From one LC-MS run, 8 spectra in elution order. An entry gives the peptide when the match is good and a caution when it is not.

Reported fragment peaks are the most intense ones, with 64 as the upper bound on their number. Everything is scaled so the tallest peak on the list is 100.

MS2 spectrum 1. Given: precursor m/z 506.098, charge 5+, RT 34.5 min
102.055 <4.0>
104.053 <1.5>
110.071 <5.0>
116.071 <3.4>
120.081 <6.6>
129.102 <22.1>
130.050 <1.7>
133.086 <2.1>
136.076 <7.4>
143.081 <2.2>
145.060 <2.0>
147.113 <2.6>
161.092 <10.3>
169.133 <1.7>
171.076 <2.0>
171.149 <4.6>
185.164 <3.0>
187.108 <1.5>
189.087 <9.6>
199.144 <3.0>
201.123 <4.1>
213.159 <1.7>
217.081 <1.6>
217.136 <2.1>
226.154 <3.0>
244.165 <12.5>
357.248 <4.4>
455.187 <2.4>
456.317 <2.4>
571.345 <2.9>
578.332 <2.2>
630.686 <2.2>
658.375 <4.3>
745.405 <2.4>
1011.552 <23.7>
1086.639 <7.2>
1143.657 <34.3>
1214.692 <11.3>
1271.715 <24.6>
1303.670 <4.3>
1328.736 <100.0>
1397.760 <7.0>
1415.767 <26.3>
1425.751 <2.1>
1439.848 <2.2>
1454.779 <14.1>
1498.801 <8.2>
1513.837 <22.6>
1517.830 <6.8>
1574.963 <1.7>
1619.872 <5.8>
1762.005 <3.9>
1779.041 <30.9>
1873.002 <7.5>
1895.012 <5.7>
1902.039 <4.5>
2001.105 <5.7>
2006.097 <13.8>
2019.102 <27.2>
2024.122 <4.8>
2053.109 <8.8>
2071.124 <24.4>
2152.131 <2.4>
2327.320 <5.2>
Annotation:
| m/z | ion |
|---|---|
| 102.055 | Imm-E |
| 129.102 | y1-H2O |
| 147.113 | y1 |
| 171.149 | a2 |
| 199.144 | b2 |
| 226.154 | y2-H2O |
| 244.165 | y2 |
| 357.248 | y3 |
| 456.317 | y4 |
| 571.345 | y5 |
| 658.375 | y6 |
| 745.405 | y7 |
| 2053.109 | b19-H2O |
| 2071.124 | b19 |
Proposed peptide: VVVKKIETRDGKLVSESSDVLPK (prob. 90%)

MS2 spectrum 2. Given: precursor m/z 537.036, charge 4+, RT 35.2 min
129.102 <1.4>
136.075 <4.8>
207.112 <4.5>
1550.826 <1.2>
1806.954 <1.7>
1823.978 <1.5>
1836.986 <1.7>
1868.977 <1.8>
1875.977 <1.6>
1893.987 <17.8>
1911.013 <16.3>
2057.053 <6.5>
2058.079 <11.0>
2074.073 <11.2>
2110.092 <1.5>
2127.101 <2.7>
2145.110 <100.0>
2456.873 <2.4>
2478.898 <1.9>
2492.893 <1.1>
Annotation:
| m/z | ion |
|---|---|
| 136.075 | Imm-Y |
| 207.112 | a2 |
| 1550.826 | y14 |
| 1836.986 | y16-NH3 |
| 1893.987 | y17-NH3 |
| 1911.013 | y17 |
| 2057.053 | y18-NH3 |
| 2074.073 | y18 |
| 2145.110 | precursor |
Proposed peptide: AYGFRGPGPQLRRGWRPSS (prob. 60%); else other (prob. 40%)

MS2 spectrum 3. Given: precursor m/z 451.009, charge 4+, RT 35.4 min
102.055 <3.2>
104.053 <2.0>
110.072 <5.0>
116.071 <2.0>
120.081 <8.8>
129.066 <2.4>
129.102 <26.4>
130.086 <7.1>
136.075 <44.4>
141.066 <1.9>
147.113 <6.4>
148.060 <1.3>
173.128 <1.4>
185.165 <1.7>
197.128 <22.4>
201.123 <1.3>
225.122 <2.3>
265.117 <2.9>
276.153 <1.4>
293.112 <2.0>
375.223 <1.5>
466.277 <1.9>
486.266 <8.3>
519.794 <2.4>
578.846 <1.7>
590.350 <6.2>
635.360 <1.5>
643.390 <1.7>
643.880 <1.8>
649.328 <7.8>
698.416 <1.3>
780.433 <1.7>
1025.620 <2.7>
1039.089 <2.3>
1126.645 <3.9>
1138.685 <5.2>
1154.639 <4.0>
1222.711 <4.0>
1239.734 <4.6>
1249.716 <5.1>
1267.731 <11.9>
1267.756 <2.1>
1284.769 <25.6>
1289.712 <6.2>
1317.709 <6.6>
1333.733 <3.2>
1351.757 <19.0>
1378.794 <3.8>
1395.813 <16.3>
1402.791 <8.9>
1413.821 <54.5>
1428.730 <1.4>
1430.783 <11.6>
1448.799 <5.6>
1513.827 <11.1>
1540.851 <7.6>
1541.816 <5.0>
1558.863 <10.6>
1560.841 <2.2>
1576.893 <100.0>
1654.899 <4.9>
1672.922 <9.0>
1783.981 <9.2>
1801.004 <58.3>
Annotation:
| m/z | ion |
|---|---|
| 102.055 | Imm-E |
| 129.102 | y1-H2O |
| 130.086 | y1-NH3 |
| 136.075 | Imm-Y |
| 147.113 | y1 |
| 197.128 | a2 |
| 225.122 | b2 |
| 265.117 | int(YE-CO) |
| 293.112 | int(YE) |
| 698.416 | y11-H2O²⁺ |
| 780.433 | y12-NH3²⁺ |
| 1025.620 | y8-NH3 |
| 1267.756 | y10-NH3 |
| 1284.769 | y10 |
| 1395.813 | y11-H2O |
| 1413.821 | y11 |
| 1428.730 | b11 |
| 1513.827 | a12 |
| 1541.816 | b12 |
| 1558.863 | y12-H2O |
| 1576.893 | y12 |
| 1654.899 | b13 |
| 1801.004 | precursor |
Proposed peptide: [Gln->pyro-Glu]-QLYENKPRRPYILK (prob. 90%)

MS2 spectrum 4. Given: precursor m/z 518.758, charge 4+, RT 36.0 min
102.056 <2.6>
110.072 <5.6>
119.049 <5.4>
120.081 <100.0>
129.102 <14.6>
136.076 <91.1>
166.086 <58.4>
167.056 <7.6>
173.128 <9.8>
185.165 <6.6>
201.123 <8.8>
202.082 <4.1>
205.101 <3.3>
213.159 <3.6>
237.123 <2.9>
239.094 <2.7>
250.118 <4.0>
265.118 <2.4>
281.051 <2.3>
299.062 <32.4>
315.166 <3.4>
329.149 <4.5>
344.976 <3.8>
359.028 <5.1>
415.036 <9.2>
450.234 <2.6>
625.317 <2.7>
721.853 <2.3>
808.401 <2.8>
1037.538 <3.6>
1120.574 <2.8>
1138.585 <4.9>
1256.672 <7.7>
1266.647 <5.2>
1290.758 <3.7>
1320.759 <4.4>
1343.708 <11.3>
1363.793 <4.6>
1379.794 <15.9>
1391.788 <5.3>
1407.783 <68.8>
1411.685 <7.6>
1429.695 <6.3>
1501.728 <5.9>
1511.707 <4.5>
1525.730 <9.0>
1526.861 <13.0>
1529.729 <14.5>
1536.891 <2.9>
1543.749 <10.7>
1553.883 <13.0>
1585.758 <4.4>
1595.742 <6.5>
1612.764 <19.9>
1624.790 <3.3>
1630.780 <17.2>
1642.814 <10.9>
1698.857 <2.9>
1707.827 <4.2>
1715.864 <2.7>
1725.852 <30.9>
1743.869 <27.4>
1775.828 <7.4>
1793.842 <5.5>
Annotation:
| m/z | ion |
|---|---|
| 102.056 | Imm-E |
| 110.072 | Imm-H |
| 120.081 | Imm-F |
| 136.076 | Imm-Y |
| 166.086 | y1 |
| 173.128 | a2 |
| 201.123 | b2 |
| 202.082 | int(SN) |
| 237.123 | int(TY-CO) |
| 265.118 | int(TY) |
| 315.166 | b3 |
| 329.149 | y2 |
| 1501.728 | a13 |
| 1529.729 | b13 |
| 1642.814 | b14 |
| 1715.864 | a15 |
| 1725.852 | b15-H2O |
| 1743.869 | b15 |
Proposed peptide: LSNYQTNKAKHDELTYF (prob. 90%)

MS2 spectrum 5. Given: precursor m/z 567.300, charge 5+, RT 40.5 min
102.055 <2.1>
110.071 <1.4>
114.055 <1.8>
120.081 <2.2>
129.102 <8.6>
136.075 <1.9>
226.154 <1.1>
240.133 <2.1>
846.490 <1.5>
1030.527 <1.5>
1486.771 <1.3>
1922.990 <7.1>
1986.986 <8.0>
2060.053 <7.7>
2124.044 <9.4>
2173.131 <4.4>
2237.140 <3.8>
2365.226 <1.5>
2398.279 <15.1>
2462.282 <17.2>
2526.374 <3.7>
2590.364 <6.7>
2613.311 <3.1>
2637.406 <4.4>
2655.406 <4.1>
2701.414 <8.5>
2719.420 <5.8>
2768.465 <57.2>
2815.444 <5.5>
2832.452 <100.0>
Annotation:
| m/z | ion |
|---|---|
| 102.055 | Imm-E |
| 110.071 | Imm-H |
| 114.055 | b1 |
| 120.081 | Imm-F |
| 136.075 | Imm-Y |
| 846.490 | b7 |
| 1922.990 | y16-CH4SO |
| 1986.986 | b16 |
| 2060.053 | y17-CH4SO |
| 2124.044 | y17 |
| 2173.131 | y18-CH4SO |
| 2237.140 | y18 |
| 2365.226 | y19 |
| 2398.279 | y20-CH4SO |
| 2462.282 | y20 |
| 2526.374 | y21-CH4SO |
| 2590.364 | y21 |
| 2613.311 | b21-NH3 |
| 2655.406 | y22-CH4SO |
| 2701.414 | y22-H2O |
| 2719.420 | y22 |
| 2832.452 | precursor |
Proposed peptide: [Acetyl]-AEKPKLHYFNARGRM[Oxidation]ESTRWLLA (prob. 85%); else other (prob. 15%)

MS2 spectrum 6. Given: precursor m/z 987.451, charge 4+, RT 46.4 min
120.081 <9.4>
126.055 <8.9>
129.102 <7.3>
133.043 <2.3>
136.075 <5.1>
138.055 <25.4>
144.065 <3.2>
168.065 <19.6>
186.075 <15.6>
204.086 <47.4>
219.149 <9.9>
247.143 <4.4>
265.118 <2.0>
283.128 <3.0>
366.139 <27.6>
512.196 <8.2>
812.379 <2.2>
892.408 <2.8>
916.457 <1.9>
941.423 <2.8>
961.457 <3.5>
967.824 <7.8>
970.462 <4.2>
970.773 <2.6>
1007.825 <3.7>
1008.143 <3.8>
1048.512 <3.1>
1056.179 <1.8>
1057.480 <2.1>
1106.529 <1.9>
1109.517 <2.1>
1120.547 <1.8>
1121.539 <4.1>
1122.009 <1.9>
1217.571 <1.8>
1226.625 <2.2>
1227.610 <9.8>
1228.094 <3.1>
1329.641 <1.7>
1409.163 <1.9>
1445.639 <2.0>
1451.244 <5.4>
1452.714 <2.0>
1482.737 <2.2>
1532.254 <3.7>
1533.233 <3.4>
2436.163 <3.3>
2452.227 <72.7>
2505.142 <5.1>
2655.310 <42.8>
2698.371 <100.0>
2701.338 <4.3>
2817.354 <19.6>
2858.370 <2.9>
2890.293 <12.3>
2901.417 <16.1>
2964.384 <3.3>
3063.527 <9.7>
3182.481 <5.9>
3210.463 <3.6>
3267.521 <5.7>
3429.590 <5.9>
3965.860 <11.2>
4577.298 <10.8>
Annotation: none
Proposed peptide: no peptide assigned

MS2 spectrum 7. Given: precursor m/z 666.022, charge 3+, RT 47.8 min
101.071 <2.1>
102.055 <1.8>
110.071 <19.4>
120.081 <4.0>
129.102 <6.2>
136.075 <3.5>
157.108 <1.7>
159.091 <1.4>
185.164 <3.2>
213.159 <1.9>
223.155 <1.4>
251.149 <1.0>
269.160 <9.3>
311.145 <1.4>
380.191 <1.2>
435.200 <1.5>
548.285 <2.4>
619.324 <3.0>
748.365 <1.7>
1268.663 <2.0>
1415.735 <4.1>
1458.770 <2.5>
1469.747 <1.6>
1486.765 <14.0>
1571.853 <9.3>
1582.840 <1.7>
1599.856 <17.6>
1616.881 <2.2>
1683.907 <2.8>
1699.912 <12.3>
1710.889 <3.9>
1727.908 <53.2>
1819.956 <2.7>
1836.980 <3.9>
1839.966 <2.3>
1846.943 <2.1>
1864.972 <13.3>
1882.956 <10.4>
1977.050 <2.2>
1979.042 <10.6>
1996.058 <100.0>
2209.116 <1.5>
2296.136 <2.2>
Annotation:
| m/z | ion |
|---|---|
| 101.071 | Imm-Q |
| 110.071 | Imm-H |
| 120.081 | Imm-F |
| 159.091 | Imm-W |
| 251.149 | y2-H2O |
| 269.160 | y2 |
| 380.191 | y3-NH3 |
| 1268.663 | b10 |
| 1415.735 | b11 |
| 1458.770 | a12 |
| 1469.747 | b12-NH3 |
| 1486.765 | b12 |
| 1571.853 | a13 |
| 1582.840 | b13-NH3 |
| 1599.856 | b13 |
| 1699.912 | a14 |
| 1710.889 | b14-NH3 |
| 1727.908 | b14 |
| 1836.980 | a15 |
| 1839.966 | y15 |
| 1846.943 | b15-H2O |
| 1864.972 | b15 |
| 1996.058 | precursor |
Proposed peptide: RPPQFTRAQWFAIQHI (prob. 90%)

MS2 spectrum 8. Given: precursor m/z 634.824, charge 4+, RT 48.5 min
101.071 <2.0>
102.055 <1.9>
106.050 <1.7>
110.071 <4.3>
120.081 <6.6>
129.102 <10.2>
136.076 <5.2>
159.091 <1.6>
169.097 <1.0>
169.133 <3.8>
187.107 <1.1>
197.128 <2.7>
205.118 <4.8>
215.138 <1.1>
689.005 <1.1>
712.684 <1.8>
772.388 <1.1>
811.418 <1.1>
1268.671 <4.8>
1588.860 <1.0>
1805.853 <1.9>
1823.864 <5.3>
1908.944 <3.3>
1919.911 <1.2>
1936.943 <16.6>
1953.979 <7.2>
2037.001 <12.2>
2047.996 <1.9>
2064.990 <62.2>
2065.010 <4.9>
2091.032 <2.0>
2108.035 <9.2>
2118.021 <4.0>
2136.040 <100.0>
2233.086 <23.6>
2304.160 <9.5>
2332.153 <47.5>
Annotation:
| m/z | ion |
|---|---|
| 101.071 | Imm-Q |
| 106.050 | y1 |
| 110.071 | Imm-H |
| 120.081 | Imm-F |
| 169.097 | int(AP) |
| 169.133 | int(PV-CO) |
| 187.107 | y2-H2O |
| 197.128 | int(PV) |
| 205.118 | y2 |
| 689.005 | b17³⁺ |
| 712.684 | b18³⁺ |
| 1805.853 | b15-H2O |
| 1823.864 | b15 |
| 1908.944 | a16 |
| 1919.911 | b16-NH3 |
| 1936.943 | b16 |
| 2037.001 | a17 |
| 2047.996 | b17-NH3 |
| 2065.010 | b17 |
| 2108.035 | a18 |
| 2118.021 | b18-H2O |
| 2136.040 | b18 |
| 2233.086 | b19 |
| 2304.160 | a20 |
| 2332.153 | b20 |
Proposed peptide: [Acetyl]-MDFSRRSFHRSLSSSLQAPVVS (prob. 90%)

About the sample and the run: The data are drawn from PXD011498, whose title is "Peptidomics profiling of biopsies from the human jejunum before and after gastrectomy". Source species: Homo sapiens. Experimental condition: material: jejunum biopsy tissue; extract: peptides, guanidine HCl homogenate, acetonitrile precipitation, HLB solid phase extraction, reduced and alkylated. Enzyme field: none; sample not digested. Data were collected on Q Exactive.